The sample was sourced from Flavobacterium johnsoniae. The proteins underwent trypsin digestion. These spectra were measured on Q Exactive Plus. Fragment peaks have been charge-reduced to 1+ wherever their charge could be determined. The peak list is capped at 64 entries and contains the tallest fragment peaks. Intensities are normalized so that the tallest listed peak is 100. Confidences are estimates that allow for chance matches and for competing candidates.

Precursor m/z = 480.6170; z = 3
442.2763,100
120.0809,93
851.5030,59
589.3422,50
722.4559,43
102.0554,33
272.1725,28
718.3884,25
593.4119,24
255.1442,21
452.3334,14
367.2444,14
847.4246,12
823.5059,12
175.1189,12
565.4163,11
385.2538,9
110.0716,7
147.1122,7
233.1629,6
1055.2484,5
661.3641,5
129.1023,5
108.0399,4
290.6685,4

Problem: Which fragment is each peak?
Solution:
m/z 175.1189: y_1 +R
m/z 272.1725: y_2 +P
m/z 385.2538: y_3 +L
m/z 442.2763: y_4 +G
m/z 589.3422: y_5 +F
m/z 718.3884: y_6 +E
m/z 847.4246: y_7 +E
m/z 367.2444: b_3 +RPI
m/z 593.4119: b_5 +II
m/z 722.4559: b_6 +E
m/z 851.5030: b_7 +E
m/z 255.1442: y_2-NH3
m/z 565.4163: a_5
m/z 823.5059: a_7
m/z 102.0554: Imm-E
m/z 120.0809: Imm-F

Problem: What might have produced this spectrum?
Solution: RPIIIEEFGLPR, probability 99%

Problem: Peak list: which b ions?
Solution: b3, b5, b6 and b7.

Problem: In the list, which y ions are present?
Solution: y1, y2, y3, y4, y5, y6 and y7.